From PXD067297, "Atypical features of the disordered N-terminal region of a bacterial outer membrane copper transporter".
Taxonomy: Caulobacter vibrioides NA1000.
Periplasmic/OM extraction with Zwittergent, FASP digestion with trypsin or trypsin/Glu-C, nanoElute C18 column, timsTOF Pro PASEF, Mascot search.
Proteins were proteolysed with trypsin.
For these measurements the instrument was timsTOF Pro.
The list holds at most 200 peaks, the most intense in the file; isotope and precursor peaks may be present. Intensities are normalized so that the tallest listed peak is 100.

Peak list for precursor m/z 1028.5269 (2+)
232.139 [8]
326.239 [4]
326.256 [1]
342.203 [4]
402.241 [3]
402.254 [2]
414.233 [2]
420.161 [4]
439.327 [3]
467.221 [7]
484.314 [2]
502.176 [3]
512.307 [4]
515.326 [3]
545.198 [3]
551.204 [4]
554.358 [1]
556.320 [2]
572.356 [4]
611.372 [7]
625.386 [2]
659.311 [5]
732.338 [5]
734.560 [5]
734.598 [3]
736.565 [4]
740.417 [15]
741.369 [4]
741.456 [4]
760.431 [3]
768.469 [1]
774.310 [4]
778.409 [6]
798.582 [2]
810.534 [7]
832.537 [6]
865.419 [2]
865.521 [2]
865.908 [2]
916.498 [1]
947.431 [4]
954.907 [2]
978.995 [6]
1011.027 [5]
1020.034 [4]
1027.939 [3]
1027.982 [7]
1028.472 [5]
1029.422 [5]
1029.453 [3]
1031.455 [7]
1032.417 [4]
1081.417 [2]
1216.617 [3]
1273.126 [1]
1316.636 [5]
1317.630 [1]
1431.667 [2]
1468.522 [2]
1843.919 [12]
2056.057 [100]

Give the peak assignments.
232.139	y2 +GR
402.241	y4 +GI
515.326	y5 +L
572.356	y6 +G
760.431	y8 +ST
1316.636	y13
1431.667	y14 +D
865.908	y17++ +IDA
1843.919	y18 +L
978.995	y19++ +L
326.239	b3 +VLL
439.327	b4 +I
554.358	b5 +D
625.386	b6 +A
740.417	b7 +D
1020.034	precursor-NH3++
2056.057	precursor
342.203	int LID
1317.630	y13 M+1

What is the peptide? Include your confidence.
VLLIDADPQGNC(+57.02)STGLGIGR (secure, 99%)

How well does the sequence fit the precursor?
The theoretical m/z is 1028.5282, which gives an error of -1.3 ppm.

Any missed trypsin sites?
Zero missed sites.

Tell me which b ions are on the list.
b3, b4, b5, b6 and b7.

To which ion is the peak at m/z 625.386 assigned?
The peak at m/z 625.386 comes from b6, that is, the first 6 residues (VLLIDA), charge 1+.